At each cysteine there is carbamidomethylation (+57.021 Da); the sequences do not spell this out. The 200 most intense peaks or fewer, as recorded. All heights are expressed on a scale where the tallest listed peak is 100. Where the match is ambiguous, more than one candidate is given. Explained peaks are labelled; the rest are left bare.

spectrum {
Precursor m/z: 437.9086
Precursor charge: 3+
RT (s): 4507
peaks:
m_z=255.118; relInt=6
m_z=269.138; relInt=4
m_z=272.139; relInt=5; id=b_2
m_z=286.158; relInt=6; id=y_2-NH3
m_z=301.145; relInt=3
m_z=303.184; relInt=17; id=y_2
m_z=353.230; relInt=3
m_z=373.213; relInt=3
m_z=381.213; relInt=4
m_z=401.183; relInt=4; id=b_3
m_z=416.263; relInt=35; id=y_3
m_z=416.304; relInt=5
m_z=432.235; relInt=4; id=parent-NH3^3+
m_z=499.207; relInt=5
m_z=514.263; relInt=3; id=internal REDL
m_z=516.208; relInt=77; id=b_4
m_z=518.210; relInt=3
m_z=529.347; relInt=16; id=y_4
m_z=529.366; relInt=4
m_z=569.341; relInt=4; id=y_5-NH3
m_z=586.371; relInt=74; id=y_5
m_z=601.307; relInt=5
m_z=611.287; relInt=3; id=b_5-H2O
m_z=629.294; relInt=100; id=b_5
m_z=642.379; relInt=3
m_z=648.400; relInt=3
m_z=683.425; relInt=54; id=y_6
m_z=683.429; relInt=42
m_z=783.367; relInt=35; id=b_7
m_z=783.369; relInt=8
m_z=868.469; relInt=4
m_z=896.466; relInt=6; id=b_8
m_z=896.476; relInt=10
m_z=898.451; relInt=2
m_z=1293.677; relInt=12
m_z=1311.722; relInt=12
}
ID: DREDLPGLIQR
Assignment confidence: 0.99
Modifications: none | Precursor error: +7.4 ppm | From protein: Enoyl-[acyl-carrier-protein] reductase, mitochondrial (mecr.S, A0A974DK34) | Taxon: Xenopus laevis | Stretches of unproven order: D1-R2, Q10-R11

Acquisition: The sample originates from Xenopus laevis. Protease for the digest: trypsin. The measurements were made on TripleTOF 4600.